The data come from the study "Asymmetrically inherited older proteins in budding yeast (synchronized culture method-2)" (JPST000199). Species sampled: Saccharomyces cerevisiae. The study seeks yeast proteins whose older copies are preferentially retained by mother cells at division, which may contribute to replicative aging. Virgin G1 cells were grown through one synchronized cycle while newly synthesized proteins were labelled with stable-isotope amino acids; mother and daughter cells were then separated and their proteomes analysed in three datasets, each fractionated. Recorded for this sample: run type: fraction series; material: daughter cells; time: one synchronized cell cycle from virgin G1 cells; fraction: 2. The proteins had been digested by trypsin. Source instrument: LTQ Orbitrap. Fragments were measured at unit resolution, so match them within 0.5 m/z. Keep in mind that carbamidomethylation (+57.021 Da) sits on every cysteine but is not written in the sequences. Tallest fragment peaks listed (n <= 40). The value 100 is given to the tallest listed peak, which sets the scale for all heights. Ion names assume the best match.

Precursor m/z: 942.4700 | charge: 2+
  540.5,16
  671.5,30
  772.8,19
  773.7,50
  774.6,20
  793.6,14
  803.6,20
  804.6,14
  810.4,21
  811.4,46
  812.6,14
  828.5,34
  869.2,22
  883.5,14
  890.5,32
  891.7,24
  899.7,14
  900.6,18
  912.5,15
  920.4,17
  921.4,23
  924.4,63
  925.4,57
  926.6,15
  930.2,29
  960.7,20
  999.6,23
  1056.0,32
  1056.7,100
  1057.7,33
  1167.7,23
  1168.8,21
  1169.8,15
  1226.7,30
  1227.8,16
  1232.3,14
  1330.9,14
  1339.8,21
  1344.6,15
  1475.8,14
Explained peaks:
m/z 540.5: y4
m/z 671.5: y5 +M
m/z 912.5: y7 +QI
m/z 999.6: y8 +S
m/z 1056.7: y9 +G
m/z 1226.7: y11 +GI
m/z 793.6: y14²⁺ +ETE
m/z 828.5: b8
m/z 1344.6: b13
m/z 1475.8: b14 +M
m/z 1057.7: y9 13C
m/z 1227.8: y11 13C
Sequence: IANETEGIGSQIMMDLR[Label:13C(6)] [secure, 99%]
PTMs: a heavy SILAC label on R17 | Elemental formula: C71[13C]6H132N22O28S2 | Calculated monoisotopic mass: 1882.9224 Da | Precursor mass error: +1.6 ppm | Intensity explained: 33% | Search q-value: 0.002 | Taxon: Saccharomyces cerevisiae | Observed mass: 1882.925 Da